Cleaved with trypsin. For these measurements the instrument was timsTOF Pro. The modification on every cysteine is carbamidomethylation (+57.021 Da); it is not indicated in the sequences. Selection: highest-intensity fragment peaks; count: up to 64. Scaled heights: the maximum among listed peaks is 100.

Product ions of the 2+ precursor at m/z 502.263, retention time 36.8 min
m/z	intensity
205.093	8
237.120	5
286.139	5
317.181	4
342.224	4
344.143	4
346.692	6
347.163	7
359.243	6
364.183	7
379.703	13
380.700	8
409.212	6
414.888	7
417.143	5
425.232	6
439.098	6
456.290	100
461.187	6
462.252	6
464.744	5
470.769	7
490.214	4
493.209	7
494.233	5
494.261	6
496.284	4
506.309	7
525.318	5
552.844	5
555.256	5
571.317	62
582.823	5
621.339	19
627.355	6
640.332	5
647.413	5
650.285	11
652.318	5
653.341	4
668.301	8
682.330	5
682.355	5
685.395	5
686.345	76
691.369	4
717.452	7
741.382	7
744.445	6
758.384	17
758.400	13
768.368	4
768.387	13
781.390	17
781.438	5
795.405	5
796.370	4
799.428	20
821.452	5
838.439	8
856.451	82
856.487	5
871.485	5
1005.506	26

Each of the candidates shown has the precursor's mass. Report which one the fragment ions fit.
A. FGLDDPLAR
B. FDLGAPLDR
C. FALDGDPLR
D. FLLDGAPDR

Option A. b and y ions that find a matching peak: 7 for A, 2 for B, 1 for C and 1 for D.

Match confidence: confident
Annotation: 205.093 is b2+ | 286.139 is int GLD | 344.143 is int LDD | 359.243 is y3+ | 456.290 is y4+ | 571.317 is y5+ | 686.345 is y6+ | 799.428 is y7+ | 838.439 is y8-H2O+ | 856.451 is y8+